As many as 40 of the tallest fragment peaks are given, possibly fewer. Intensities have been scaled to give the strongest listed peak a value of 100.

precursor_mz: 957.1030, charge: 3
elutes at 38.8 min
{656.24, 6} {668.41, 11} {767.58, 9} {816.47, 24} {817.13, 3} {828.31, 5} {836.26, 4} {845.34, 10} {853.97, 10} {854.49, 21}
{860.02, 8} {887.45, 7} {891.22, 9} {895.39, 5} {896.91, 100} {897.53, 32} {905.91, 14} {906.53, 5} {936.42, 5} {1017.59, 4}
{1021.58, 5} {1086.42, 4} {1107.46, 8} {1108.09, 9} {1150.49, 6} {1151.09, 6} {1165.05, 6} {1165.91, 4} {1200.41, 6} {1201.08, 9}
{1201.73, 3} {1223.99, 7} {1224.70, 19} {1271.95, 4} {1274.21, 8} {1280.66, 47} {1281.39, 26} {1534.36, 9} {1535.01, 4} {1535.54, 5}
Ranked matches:
- PGPAFADGDAVSLHPIEDEDHEFIQY - 99%
Elemental formula: C129H181N31O44; Calculated mass: 2868.2879 Da; Precursor error: -0.2 ppm; Bond coverage: 14 of 25; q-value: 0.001; Protein: Acetyltransferase (ydaJ, Q9HMZ2); Residues: 2-27; Peptide ends: one end was not made by the enzyme
Annotation: 936.42: y15++, 1021.58: y17++, 1107.46: y19++, 1165.05: y20++, 1200.41: y21++, 1274.21: y22++, 905.91: y24+++, 656.24: b7, 828.31: b9, 668.41: b14++, 895.39: b18++, 1017.59: b20++, 1150.49: b22++, 767.58: b22+++, 1223.99: b23++, 816.47: b23+++, 1280.66: b24++, 854.49: b24+++, 896.91: b25+++

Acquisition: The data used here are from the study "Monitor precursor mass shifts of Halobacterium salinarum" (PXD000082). Species listed for the study: Halobacterium salinarum and Homo sapiens. Recorded for this sample: strain: NRC-1; material: gas vesicle-depleted cell lysate; medium: complex Halobacterium medium with trace metals (CM+). The proteins underwent trypsin digestion. Measured on LTQ Orbitrap (CID). Fragment masses are of low resolution, good to about 0.5 m/z.